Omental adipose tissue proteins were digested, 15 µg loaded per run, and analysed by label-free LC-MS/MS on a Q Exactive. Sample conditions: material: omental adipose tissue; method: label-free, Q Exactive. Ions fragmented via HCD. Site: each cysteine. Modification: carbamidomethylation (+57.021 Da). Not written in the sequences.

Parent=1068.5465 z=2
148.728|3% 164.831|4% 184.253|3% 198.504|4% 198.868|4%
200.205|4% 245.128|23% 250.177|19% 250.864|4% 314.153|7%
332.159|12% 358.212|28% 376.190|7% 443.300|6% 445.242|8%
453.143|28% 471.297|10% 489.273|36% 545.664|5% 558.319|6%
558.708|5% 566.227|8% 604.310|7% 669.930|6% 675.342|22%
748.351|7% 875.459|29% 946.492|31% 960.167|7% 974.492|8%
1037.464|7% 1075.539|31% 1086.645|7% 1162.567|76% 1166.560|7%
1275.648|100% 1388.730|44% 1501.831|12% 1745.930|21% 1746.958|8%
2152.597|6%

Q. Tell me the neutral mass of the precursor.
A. Taking the proton mass 1.00728 off the m/z and then multiplying by 2 gives 2135.078 Da.

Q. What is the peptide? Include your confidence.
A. SDTSPFLILSEASLADLNSR
Certainty: 0.99

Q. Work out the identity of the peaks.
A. 245.128 y2-NH3, 332.159 internal SPF, 358.212 internal PFL, 376.190 y3, 445.242 internal SPFL, 471.297 internal PFLI, 489.273 y4, 604.310 y5, 675.342 y6, 748.351 b7, 875.459 y8, 946.492 y9, 1075.539 y10, 1162.567 y11, 1275.648 y12, 1388.730 y13, 1501.831 y14, 1745.930 y16

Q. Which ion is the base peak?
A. The peak at m/z 1275.648 comes from y12, that is, the last 12 residues (LSEASLADLNSR), charge 1+.

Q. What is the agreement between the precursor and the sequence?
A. The m/z calculates to 1068.5446, so the error is +1.8 ppm.

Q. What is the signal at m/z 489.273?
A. The peak at m/z 489.273 is the ion y4, which here means the last 4 residues (LNSR), charge 1+.